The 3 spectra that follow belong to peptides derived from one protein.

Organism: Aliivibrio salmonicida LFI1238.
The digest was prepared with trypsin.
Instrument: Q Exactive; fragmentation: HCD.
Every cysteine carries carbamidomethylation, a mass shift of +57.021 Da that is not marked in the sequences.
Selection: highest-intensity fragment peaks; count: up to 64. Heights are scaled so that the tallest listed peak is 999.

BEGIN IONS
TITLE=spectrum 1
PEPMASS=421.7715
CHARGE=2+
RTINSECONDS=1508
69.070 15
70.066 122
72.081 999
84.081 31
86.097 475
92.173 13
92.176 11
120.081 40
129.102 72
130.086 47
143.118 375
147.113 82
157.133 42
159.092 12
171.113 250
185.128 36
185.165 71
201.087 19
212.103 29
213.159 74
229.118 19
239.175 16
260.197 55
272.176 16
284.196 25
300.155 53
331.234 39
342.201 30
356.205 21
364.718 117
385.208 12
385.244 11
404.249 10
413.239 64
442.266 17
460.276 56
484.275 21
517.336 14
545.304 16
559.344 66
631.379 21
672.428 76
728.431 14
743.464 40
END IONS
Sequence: VALVEAIK, probability 99%
Marked peaks:
ion	m/z
imm(V)	72.081
imm(L/I)	86.097
a(2)	143.118
b(2)	171.113
y(1)	147.113
y(6)	672.428
int LV	213.159
y(1)-H2O	129.102
int LV-CO	185.165
y(5)	559.344
int ALVE	413.239
y(4)	460.276
y(2)	260.197
int VEA	300.155
y(1)-NH3	130.086
int AL-CO	157.133
y(7)	743.464
y(3)	331.234
int AL	185.128
imm(K-NH3)	84.081
int LVE	342.201
b(3)	284.196
int EA	201.087
int VE	229.118
y(4)-H2O	442.266

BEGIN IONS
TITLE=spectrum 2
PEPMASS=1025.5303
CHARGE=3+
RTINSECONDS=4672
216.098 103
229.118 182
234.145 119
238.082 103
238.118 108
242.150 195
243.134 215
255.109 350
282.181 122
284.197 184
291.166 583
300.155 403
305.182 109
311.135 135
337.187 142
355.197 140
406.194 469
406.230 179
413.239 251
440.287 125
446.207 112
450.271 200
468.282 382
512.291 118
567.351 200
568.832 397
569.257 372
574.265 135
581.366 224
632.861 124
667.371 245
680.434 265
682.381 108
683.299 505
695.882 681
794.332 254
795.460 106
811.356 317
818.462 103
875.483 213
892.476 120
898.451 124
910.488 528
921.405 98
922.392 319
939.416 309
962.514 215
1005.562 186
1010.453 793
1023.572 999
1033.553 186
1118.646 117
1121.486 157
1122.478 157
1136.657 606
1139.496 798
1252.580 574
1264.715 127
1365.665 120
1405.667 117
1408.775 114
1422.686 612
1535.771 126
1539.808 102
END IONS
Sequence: LPASVLVDDLIQSGMIGLLEAQQNYDGSK, probability 99%
Marked peaks:
ion	m/z
b(10)	1023.572
y(10)	1139.496
y(9)	1010.453
y(13)	1422.686
b(11)	1136.657
y(3)	291.166
y(11)	1252.580
b(9)	910.488
y(6)	683.299
y(4)	406.194
b(5)	468.282
y(5)	569.257
y(8)-NH3	922.392
y(7)	811.356
y(8)	939.416
b(7)	680.434
y(7)-NH3	794.332
int GLLE	413.239
b(6)	581.366
int LE	243.134
int PASVLV	567.351
b(5)-H2O	450.271
int IQ	242.150
b(10)-H2O	1005.562
int IGL	284.197
int DL	229.118
y(10)-NH3	1122.478
y(10)-H2O	1121.486
int PASV	355.197
b(12)	1264.715
y(14)	1535.771
a(5)	440.287
b(3)	282.181
b(9)-H2O	892.476
y(12)	1365.665
y(2)	234.145
b(11)-H2O	1118.646
y(13)-NH3	1405.667
b(14)	1408.775
b(8)	795.460
int QS	216.098
b(15)	1539.808
y(8)-H2O	921.405

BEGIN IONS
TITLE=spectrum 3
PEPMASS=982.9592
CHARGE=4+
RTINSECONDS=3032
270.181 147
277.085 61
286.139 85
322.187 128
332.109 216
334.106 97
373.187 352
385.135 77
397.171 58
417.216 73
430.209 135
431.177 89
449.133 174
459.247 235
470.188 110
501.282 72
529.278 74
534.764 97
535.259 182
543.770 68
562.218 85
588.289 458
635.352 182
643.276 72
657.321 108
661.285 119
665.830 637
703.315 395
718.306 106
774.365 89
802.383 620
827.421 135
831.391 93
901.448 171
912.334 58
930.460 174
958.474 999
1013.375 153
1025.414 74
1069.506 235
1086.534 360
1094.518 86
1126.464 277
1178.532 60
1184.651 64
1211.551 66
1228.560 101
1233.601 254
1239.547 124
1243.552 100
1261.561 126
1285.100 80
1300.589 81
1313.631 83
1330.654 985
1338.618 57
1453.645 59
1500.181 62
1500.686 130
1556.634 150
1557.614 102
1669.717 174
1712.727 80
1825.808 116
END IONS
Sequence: LVGM[+15.9949]EDLGVSEDVITTEEHADDNIPFQGVVDEHFR, probability 99%
Marked peaks:
ion	m/z
y(8)	958.474
y(11)	1330.654
y(11)++	665.830
y(6)	802.383
y(4)	588.289
y(5)	703.315
y(9)	1086.534
int PFQ	373.187
y(10)	1233.601
y(9)-NH3	1069.506
y(3)	459.247
int SED	332.109
y(9)-NH3++	535.259
int GM[+15.9949]ED	449.133
b(9)	930.460
y(7)	901.448
b(3)	270.181
int PFQG	430.209
y(26)++ isotope	1500.686
y(2)	322.187
b(12)	1261.561
b(6)	661.285
y(11)-NH3++	657.321
y(21)++	1228.560
b(23)++	1243.552
y(9)-H2O++	534.764
int GM[+15.9949]E	334.106
b(8)	831.391
b(7)	774.365
int VSED	431.177
int DLG	286.139
y(11)-NH3	1313.631
y(22)++	1285.100
int PFQGV	529.278
b(4)	417.216
b(6)-H2O	643.276
y(9)++	543.770
y(26)++	1500.181
int M[+15.9949]E	277.085

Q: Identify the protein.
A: RNA polymerase sigma factor FliA (fliA, B6EJC0).

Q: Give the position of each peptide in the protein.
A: LPASVLVDDLIQSGMIGLLEAQQNYDGSK (38-66), LVGMEDLGVSEDVITTEEHADDNIPFQGVVDEHFR (146-180), VALVEAIK (181-188).

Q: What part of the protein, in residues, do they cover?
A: 30% of the sequence (72 out of 243 residues).